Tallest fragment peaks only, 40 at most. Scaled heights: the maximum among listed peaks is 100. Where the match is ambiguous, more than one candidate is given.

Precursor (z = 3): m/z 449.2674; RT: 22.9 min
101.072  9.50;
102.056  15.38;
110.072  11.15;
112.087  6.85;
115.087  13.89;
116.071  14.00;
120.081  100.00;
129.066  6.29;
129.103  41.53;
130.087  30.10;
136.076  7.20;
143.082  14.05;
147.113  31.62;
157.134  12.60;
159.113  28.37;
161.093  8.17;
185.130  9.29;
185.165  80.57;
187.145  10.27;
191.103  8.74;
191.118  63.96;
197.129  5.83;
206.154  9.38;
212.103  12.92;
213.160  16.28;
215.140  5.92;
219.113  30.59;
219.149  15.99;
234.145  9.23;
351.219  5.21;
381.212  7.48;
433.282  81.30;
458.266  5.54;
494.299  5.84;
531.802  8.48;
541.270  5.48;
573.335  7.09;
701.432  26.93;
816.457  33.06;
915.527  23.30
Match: VIAFVDERVGLK
Probability: 99%
Mods: none
Molecular formula: C62H104N16O17
Calculated mass: 1344.7765 Da
Explained intensity: 68%
Backbone bonds with an ion: 7 of 11
Protein: Putative Quinol-cytochrome c reductase, cytochrome b subunit (NITMOv2_0735, A0A0K2G872)
Protein positions: 20-31
Residues whose order the peaks leave open: V1-I2, E7-V9, G10-L11
Fragment ions:
mz,ion
120.081,Imm-F
185.165,a2
191.118,internal AF-CO
129.103,y1-H2O
816.457,y7
147.113,y1
219.113,internal AF
130.087,y1-NH3
159.113,y3++
701.432,y6
915.527,y8
213.160,b2
102.056,Imm-E
157.134,internal IA-CO
185.130,internal IA
531.802,y9++
112.087,Imm-R-NH3
458.266,y8++
351.219,y6++

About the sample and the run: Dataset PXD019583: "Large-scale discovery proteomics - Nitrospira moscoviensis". The sample was obtained from Nitrospira moscoviensis. Sample details: strain: M-1; genome: NZ_CP011801.1; material: cells; medium: NOB mineral salts medium with nitrite; setting: membrane bioreactor, steady state; extract: membrane protein fraction (DDM solubilised). The enzyme used for digestion was trypsin. The peptides were measured on Q Exactive.